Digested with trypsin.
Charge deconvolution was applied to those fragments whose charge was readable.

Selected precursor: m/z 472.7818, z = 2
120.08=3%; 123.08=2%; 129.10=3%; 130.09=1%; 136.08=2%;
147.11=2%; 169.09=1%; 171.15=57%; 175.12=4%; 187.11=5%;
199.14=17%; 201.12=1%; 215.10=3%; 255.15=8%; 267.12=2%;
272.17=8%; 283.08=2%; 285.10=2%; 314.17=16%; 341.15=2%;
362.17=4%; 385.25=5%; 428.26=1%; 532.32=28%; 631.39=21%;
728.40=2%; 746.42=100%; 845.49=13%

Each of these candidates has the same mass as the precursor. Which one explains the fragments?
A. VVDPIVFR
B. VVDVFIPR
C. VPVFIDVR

Option: B; peptide: VVDVFIPR.

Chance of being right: 0.99
Labelled peaks: y6+ at 746.42, a2+ at 171.15, y4+ at 532.32, y5+ at 631.39, b2+ at 199.14, b3+ at 314.17, y7+ at 845.49, y2+ at 272.17, y2-NH3+ at 255.15, internal VD-CO at 187.11, y3+ at 385.25, y1+ at 175.12, internal DVF at 362.17, immonium F at 120.08, internal VD at 215.10, y6-H2O+ at 728.40